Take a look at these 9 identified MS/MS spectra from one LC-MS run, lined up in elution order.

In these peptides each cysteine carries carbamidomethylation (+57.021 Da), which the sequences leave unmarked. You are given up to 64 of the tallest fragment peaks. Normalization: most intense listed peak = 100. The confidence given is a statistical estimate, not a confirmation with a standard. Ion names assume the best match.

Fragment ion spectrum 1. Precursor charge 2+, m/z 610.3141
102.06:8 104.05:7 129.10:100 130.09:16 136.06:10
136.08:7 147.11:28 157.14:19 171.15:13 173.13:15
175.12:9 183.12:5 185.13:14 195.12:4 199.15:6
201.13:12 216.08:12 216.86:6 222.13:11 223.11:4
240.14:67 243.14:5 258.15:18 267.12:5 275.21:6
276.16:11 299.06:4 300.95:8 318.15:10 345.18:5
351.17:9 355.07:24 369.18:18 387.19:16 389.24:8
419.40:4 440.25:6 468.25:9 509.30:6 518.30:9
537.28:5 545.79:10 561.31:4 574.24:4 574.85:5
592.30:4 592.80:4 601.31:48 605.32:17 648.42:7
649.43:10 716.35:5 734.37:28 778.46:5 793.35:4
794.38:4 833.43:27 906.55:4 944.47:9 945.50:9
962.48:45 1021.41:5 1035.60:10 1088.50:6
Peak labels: 147.11 (y1+ +K); 276.16 (y2+ +E); 389.24 (y3+ +L); 605.32 (y5+ +SE); 734.37 (y6+ +E); 833.43 (y7+ +V); 962.48 (y8+ +E); 545.79 (y9++ +K); 258.15 (b2+ +EK); 387.19 (b3+ +E); 944.47 (b8+); 129.10 (y1-H2O+); 130.09 (y1-NH3+); 537.28 (y9-NH3++); 240.14 (b2-H2O+); 369.18 (b3-H2O+); 468.25 (b4-H2O+); 102.06 (a1+); 601.31 (precursor-H2O++); 243.14 (int(EL))
Candidate: EKEVESELEK [almost certain]

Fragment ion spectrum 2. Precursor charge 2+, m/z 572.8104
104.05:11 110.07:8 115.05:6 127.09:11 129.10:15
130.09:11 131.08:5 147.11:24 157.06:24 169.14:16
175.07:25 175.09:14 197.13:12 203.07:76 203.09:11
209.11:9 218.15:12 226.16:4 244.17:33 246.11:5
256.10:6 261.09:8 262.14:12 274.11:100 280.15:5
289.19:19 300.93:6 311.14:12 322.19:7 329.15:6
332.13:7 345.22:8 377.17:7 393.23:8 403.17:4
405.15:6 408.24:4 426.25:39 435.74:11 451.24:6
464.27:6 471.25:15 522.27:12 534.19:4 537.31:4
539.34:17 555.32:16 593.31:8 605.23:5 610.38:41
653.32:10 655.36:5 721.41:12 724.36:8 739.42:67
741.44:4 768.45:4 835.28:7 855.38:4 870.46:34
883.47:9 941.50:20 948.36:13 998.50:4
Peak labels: 147.11 (y1+ +K); 262.14 (y2+ +D); 655.36 (b6+); 768.45 (b7+ +I); 883.47 (b8+ +D); 998.50 (b9+ +D); 129.10 (y1-H2O+); 130.09 (y1-NH3+)
Candidate: GRNDLVIDDK [highly likely]
Looks chimeric with: SDAMEAIHAAK/2 at m/z 572.28, with 203.07 (b2+); 218.15 (y2+); 274.11 (b3+); 289.19 (y3+); 405.15 (b4+); 426.25 (y4+); 534.19 (b5+); 539.34 (y5+); 605.23 (b6+); 610.38 (y6+); 739.42 (y7+); 855.38 (b8+); 870.46 (y8+); 941.50 (y9+)

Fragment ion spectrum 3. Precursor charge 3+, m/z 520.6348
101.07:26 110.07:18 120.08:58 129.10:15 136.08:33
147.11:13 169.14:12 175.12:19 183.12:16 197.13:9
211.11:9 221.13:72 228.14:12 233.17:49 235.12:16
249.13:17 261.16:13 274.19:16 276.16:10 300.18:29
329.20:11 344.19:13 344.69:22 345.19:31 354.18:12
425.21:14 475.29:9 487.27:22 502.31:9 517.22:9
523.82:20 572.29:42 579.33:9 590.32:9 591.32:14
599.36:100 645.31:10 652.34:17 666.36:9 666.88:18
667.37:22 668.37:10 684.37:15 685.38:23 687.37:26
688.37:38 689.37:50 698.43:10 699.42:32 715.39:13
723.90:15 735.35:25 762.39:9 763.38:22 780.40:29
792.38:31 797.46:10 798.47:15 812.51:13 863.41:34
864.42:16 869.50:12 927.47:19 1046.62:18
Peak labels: 175.12 (y1+ +R); 329.20 (y3+ +PG); 487.27 (y5+ +GT); 699.42 (y7+ +VI); 812.51 (y8+ +I); 475.29 (y9++ +H); 1046.62 (y10+ +P); 523.82 (y10++); 666.88 (y13++ +GTQ); 723.90 (y14++ +N); 228.14 (b2+ +LN); 579.33 (y11-NH3++); 715.39 (y14-NH3++); 211.11 (b2-NH3+); 101.07 (immonium Q); 110.07 (immonium H)
Candidate: LNGTQPHIVIGTPGR [almost certain]
Looks chimeric with: LFQQVYDK/2 at m/z 520.78, with 147.11 (y1+); 261.16 (b2+); 425.21 (y3+); 652.34 (y5+); 780.40 (y6+); 927.47 (y7+)

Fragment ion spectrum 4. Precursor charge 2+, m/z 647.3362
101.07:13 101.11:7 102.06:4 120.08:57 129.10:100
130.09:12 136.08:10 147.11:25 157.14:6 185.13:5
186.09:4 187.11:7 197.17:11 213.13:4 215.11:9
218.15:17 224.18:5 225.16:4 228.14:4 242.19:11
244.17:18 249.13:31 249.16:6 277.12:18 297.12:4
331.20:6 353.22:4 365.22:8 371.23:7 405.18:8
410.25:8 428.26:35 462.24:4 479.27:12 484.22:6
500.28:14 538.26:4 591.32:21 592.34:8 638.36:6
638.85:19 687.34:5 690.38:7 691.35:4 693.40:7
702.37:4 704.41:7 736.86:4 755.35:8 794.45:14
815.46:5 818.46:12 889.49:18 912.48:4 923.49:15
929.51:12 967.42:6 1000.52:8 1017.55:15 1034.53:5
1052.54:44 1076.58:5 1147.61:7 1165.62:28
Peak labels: 147.11 (y1+ +K); 244.17 (y2+ +P); 331.20 (y3+ +S); 428.26 (y4+ +P); 591.32 (y5+ +Y); 704.41 (y6+ +L); 818.46 (y7+ +N); 889.49 (y8+ +A); 1017.55 (y9+ +Q); 277.12 (b2+ +FE); 405.18 (b3+ +Q); 129.10 (y1-H2O+); 130.09 (y1-NH3+); 1000.52 (y9-NH3+); 500.28 (y9-H2O++); 249.13 (a2+); 462.24 (int(ANLY)); 101.07 (immonium Q); 101.11 (immonium K); 102.06 (immonium E); 120.08 (immonium F); 136.08 (immonium Y)
Candidate: FEQANLYPSPK [almost certain]
Looks chimeric with: KLEETTLNFAK/2 at m/z 647.36, with 218.15 (y2+); 242.19 (b2+); 365.22 (y3+); 371.23 (b3+); 479.27 (y4+); 693.40 (y6+); 702.37 (b6+); 794.45 (y7+); 815.46 (b7+); 923.49 (y8+); 929.51 (b8+); 1052.54 (y9+); 1076.58 (b9+); 1147.61 (b10+); 1165.62 (y10+)

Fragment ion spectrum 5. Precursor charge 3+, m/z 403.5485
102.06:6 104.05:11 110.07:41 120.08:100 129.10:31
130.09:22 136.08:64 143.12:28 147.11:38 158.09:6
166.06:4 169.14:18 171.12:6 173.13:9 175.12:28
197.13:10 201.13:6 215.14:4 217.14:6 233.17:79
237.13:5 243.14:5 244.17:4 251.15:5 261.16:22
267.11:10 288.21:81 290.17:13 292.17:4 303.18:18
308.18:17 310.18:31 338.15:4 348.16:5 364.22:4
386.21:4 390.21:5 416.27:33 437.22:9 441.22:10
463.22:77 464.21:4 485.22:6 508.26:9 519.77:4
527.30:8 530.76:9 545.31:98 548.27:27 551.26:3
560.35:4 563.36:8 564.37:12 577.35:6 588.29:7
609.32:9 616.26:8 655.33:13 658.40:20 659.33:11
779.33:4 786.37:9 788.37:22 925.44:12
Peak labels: 147.11 (y1+ +K); 310.18 (y2+ +Y); 441.22 (y3+ +M); 588.29 (y4+ +F); 659.33 (y5+ +A); 788.37 (y6+ +E); 925.44 (y7+ +H); 463.22 (y7++); 519.77 (y8++ +I); 548.27 (y9++ +G); 171.12 (b2+ +LG); 129.10 (y1-H2O+); 130.09 (y1-NH3+); 292.17 (y2-H2O+); 143.12 (a2+); 251.15 (int(IH)); 267.11 (int(HE)); 308.18 (int(GIH)); 338.15 (int(HEA)); 348.16 (int(EAF)); 437.22 (int(GIHE)); 485.22 (int(HEAF)); 102.06 (immonium E); 104.05 (immonium M); 110.07 (immonium H); 120.08 (immonium F); 136.08 (immonium Y)
Candidate: LGIHEAFMYK [almost certain]
Looks chimeric with: FLEIGAR/2 at m/z 403.24, with 175.12 (y1+); 261.16 (b2+); 303.18 (y3+); 390.21 (b3+); 416.27 (y4+); 545.31 (y5+); 658.40 (y6+)

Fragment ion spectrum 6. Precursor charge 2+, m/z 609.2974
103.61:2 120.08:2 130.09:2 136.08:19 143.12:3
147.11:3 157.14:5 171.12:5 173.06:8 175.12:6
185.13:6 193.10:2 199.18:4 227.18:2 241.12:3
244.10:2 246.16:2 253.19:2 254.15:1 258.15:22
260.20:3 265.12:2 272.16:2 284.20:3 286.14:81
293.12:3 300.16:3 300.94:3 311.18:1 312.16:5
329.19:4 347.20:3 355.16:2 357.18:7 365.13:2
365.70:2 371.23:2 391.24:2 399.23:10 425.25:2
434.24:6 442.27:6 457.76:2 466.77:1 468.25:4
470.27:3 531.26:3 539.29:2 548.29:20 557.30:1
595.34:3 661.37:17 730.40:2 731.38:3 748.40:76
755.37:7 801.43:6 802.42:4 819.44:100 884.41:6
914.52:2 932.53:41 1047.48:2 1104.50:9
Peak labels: 147.11 (y1+ +K); 260.20 (y2+ +I); 391.24 (y3+ +M); 595.34 (y5+ +GF); 755.37 (y6+ +C); 884.41 (y7+ +E); 1047.48 (y8+ +Y); 1104.50 (y9+ +G); 171.12 (b2+ +LG); 130.09 (y1-NH3+); 143.12 (a2+); 120.08 (immonium F); 136.08 (immonium Y)
Candidate: LGYECGFMIK [highly likely]

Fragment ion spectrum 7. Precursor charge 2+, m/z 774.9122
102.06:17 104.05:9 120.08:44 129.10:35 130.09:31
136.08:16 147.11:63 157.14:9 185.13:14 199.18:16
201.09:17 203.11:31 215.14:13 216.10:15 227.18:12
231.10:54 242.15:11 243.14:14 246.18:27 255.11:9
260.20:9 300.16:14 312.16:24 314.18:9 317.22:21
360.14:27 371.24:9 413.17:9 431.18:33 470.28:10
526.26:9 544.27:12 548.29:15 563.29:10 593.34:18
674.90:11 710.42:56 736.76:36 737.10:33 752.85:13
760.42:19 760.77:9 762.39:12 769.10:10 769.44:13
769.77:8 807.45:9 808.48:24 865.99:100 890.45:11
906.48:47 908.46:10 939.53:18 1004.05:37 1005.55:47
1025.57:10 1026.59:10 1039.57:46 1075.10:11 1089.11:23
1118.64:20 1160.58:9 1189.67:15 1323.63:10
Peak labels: 147.11 (y1+ +K); 260.20 (y2+ +L); 906.48 (y8+); 1005.55 (y9+ +V); 1118.64 (y10+ +L); 1189.67 (y11+ +A); 231.10 (b2+ +TE); 360.14 (b3+ +E); 431.18 (b4+ +A); 544.27 (b5+ +L); 129.10 (y1-H2O+); 130.09 (y1-NH3+); 413.17 (b4-H2O+); 526.26 (b5-H2O+); 203.11 (a2+); 314.18 (int(EAL)); 102.06 (immonium E); 120.08 (immonium F)
Candidate: TEEALVNQDAFALK [almost certain]

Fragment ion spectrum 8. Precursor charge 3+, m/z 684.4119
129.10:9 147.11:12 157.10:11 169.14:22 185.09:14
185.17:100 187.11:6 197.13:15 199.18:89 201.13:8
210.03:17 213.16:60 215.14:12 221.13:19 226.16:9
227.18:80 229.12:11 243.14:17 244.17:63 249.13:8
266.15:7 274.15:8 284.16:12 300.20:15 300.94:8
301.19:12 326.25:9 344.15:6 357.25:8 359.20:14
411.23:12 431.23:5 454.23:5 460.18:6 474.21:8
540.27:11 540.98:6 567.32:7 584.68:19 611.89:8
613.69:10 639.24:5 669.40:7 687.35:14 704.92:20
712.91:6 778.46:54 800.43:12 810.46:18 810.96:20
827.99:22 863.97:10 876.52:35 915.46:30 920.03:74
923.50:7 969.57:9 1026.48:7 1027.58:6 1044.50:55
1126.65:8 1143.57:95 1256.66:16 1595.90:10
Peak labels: 147.11 (y1+ +K); 244.17 (y2+ +P); 357.25 (y3+ +L); 611.89 (y11++); 669.40 (y12++ +D); 704.92 (y13++ +A); 778.46 (y14++ +F); 827.99 (y15++ +V); 876.52 (y16++ +P); 584.68 (y16+++); 920.03 (y17++ +S); 613.69 (y17+++); 969.57 (y18++ +V); 213.16 (b2+ +IV); 300.20 (b3+ +S); 129.10 (y1-H2O+); 226.16 (y2-H2O+); 185.17 (a2+); 266.15 (int(VSP-H2O)); 284.16 (int(VSP)); 431.23 (int(SPVF))
Candidate: IVSPVFADTIRPLVGELPK [almost certain]
Looks chimeric with: ILVEDLFEYTK/2 at m/z 685.37, with 227.18 (b2+); 326.25 (b3+); 411.23 (y3+); 540.27 (y4+); 687.35 (y5+); 800.43 (y6+); 915.46 (y7+); 1044.50 (y8+); 1143.57 (y9+); 1256.66 (y10+)

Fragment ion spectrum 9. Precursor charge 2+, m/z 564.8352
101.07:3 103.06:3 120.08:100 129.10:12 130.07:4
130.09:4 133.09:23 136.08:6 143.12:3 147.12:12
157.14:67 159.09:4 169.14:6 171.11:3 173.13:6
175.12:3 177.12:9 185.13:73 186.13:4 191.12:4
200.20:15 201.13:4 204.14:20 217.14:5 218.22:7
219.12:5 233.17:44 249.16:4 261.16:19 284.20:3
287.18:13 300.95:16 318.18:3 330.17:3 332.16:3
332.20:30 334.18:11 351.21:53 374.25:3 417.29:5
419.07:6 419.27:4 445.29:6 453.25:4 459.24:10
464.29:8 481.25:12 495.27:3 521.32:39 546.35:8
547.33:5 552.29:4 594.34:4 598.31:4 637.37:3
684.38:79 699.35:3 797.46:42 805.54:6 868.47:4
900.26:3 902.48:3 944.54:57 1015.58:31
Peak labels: 147.12 (y1+ +K); 204.14 (y2+ +G); 351.21 (y3+ +F); 464.29 (y4+ +I); 521.32 (y5+ +G); 261.16 (y5++); 684.38 (y6+ +Y); 797.46 (y7+ +L); 944.54 (y8+ +F); 1015.58 (y9+ +A); 185.13 (b2+ +IA); 332.20 (b3+ +F); 445.29 (b4+ +L); 129.10 (y1-H2O+); 130.09 (y1-NH3+); 334.18 (y3-NH3+); 157.14 (a2+); 417.29 (a4+); 143.12 (int(GI-CO)); 171.11 (int(GI)); 191.12 (int(AF-CO)); 219.12 (int(AF)); 318.18 (int(GIF)); 495.27 (int(AFLY)); 120.08 (immonium F); 136.08 (immonium Y); 186.13 (b2+ iso1)
Candidate: IAFLYGIFGK [almost certain]

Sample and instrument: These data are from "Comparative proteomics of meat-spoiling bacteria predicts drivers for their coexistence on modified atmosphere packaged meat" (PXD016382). Sample conditions: material: bacterial cells; medium: meat simulation medium; time: exponential growth phase. The proteins had been digested by trypsin. Note that the data were acquired on Q Exactive HF-X with HCD fragmentation.